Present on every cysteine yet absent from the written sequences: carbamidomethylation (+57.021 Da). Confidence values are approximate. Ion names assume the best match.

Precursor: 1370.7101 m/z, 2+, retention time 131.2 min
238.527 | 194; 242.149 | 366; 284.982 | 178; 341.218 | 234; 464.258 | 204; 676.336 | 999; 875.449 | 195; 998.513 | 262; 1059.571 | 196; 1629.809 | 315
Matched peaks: 464.258 -> y4, 676.336 -> y6, 1629.809 -> y16, 242.149 -> b3, 341.218 -> b4, 998.513 -> b11
Proposed peptide: GLAVVSDDGALIAAIDEALAAQPDVM(ox)AK
P(correct): 0.90
Runners-up: nothing close
Chemical formula: C118H198N30O42S | Precursor mass error: +2.0 ppm | Share of listed intensity explained: 76% | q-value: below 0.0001 | Protein match: Aspartyl/glutamyl-tRNA(Asn/Gln) amidotransferase subunit B (gatB, A0AAJ5VEL0) | Position in protein: 438-465 | Precursor neutral mass: 2739.406 Da | Order not fixed by the main ion series: G1-A3, V5-L11, A13-Q22, P23-D24, V25-K28

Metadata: In terms of species, the sample is from Microbacterium sp. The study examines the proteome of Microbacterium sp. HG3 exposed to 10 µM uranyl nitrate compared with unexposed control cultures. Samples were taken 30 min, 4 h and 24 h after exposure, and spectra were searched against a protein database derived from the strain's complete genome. Sample conditions: strain: HG3. The proteins were cleaved with trypsin. Analysis was carried out on Q Exactive HF.